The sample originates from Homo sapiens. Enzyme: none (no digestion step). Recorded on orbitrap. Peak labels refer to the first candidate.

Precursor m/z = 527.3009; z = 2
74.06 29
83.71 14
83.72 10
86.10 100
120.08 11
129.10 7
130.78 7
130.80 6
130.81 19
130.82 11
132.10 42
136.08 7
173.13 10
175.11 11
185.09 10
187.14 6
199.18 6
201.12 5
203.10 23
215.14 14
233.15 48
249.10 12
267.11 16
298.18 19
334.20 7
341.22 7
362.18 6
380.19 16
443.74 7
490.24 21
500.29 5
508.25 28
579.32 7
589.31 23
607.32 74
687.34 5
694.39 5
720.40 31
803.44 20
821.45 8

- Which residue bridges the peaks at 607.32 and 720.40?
  Measured gap 113.08 versus residue mass 113.08: a match to leucine or isoleucine (L/I).

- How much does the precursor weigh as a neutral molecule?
  Neutral mass = 2 × (m/z − 1.00728) = 1052.587 Da.

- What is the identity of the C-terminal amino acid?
  Leucine or isoleucine, i.e. L/I.

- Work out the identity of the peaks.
  y1 at 132.10, y2 at 233.15, y3 at 334.20, b2 at 267.11, b3 at 380.19, b4 at 508.25, b5 at 607.32, b6 at 720.40, b7 at 821.45, y2-H2O at 215.14, b2-H2O at 249.10, b3-H2O at 362.18, b4-H2O at 490.24, b5-H2O at 589.31, b7-H2O at 803.44, a5 at 579.32, internal-TT-CO at 175.11, internal-TT-H2O at 185.09, internal-TT at 203.10, internal-LQV at 341.22, immonium T at 74.06, immonium L/I at 86.10

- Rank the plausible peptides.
  #1 EHLQVITTL (prob. 99%)

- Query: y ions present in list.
  y1, y2 and y3.

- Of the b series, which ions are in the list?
  b2, b3, b4, b5, b6 and b7.

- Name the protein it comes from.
  Ankycorbin (RAI14, Q9P0K7), residues 732 to 740.

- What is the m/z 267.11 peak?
  m/z 267.11 = b2; the first 2 residues (EH), charge 1+.